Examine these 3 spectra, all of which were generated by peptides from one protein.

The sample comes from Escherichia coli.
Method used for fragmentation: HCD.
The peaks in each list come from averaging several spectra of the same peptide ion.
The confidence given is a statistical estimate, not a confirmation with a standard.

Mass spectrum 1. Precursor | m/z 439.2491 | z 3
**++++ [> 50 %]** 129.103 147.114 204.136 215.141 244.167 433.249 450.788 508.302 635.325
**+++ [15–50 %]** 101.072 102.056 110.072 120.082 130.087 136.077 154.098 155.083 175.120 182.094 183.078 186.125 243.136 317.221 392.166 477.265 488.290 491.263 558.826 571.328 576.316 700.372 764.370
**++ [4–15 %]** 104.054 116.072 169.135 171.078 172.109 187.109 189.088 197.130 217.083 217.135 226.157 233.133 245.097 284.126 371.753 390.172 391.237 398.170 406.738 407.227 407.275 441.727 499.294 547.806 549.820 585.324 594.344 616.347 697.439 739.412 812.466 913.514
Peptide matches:
1) QATDSALRGVIGK [secure]
Annotated peaks: a1 (101.072), y1-H2O (129.103), y1-NH3 (130.087), y1 (147.114), a2 (172.109), b2-H2O (182.094), b2-NH3 (183.078), y2-H2O (186.125), y2-NH3 (187.109), internal TD-CO (189.088), y2 (204.136), internal TD (217.083), b3-NH3 (284.126), y3 (317.221), y7++ (371.753), b4-H2O (398.170), y8++ (407.275), precursor-H2O+++ (433.249), b9-H2O++ (441.727), y9++ (450.788), b10-H2O++ (491.263), y10-H2O++ (499.294), y10++ (508.302), b11-H2O++ (547.806), y11-H2O++ (549.820), y11++ (558.826), b12-H2O++ (576.316), b12++ (585.324), y12++ (594.344)

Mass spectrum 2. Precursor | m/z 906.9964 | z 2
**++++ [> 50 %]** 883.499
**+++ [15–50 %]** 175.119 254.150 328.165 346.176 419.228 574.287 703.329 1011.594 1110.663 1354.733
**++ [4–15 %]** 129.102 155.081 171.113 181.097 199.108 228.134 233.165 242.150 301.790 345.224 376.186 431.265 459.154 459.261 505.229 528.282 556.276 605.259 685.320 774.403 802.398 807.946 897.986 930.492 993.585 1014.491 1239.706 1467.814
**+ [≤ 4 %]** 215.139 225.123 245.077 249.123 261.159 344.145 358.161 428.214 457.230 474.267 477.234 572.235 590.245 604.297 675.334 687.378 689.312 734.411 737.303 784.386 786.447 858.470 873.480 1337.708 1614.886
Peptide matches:
1) PTFIDEVKPVNVEAVR [secure]
Annotated peaks: a2 (171.113), y1 (175.119), b2-H2O (181.097), b2 (199.108), internal FI-CO (233.165), internal DE (245.077), internal TF (249.123), internal FI (261.159), b3-H2O (328.165), internal DEV (344.145), y3 (345.224), b3 (346.176), internal IDE (358.161), internal FID (376.186), a4 (431.265), internal IDEV (457.230), b4 (459.261), y4 (474.267), internal TFID (477.234), internal FIDE (505.229), b5-H2O (556.276), b5 (574.287), a6 (675.334), b6-H2O (685.320), y6 (687.378), b6 (703.329), y13++ (734.411), a7 (774.403), b7-H2O (784.386), y7 (786.447), b7 (802.398), y14++ (807.946), y15++ (858.470), y8 (883.499), precursor-H2O++ (897.986), b8 (930.492), y9-H2O (993.585), y9 (1011.594), y10 (1110.663), y11 (1239.706), y12-NH3 (1337.708), y12 (1354.733), y13 (1467.814), y14 (1614.886)

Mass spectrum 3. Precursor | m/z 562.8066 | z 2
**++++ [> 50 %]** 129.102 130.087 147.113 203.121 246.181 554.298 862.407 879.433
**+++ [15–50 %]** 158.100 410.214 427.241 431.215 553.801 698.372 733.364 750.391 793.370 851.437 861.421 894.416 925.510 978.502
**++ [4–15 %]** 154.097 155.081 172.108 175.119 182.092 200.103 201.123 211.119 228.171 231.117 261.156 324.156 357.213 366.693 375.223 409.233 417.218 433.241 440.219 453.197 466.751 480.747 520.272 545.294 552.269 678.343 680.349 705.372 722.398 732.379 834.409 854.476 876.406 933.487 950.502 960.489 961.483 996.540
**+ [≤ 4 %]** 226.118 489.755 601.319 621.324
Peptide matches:
1) QAARPPEEVK [secure]
Annotated peaks: y1-H2O (129.102), y1-NH3 (130.087), y1 (147.113), a2 (172.108), b2-H2O (182.092), b2 (200.103), y2-H2O (228.171), y2 (246.181), internal PPE (324.156), y3-H2O (357.213), b7-H2O++ (366.693), y3 (375.223), b4-H2O (409.233), b4-NH3 (410.214), b4 (427.241), b8-H2O++ (431.215), b8++ (440.219), internal PPEE (453.197), b9-H2O++ (480.747), b9++ (489.755), internal PPEEV (552.269), precursor-H2O++ (553.801), precursor-NH3++ (554.298), y5 (601.319), y6 (698.372), a7 (722.398), b7-H2O (732.379), b7-NH3 (733.364), b7 (750.391), a8 (851.437), y7 (854.476), b8-H2O (861.421), b8-NH3 (862.407), b8 (879.433), y8 (925.510), a9 (950.502), b9-H2O (960.489), b9 (978.502), y9 (996.540)

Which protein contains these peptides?
Modulator of FtsH protease HflK (hflK, P0ABC7).

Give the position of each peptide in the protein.
PTFIDEVKPVNVEAVR (126-141), QATDSALRGVIGK (186-198), QAARPPEEVK (239-248).

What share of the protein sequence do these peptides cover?
Of the 419 residues in the protein, the peptides cover 39, or 9%.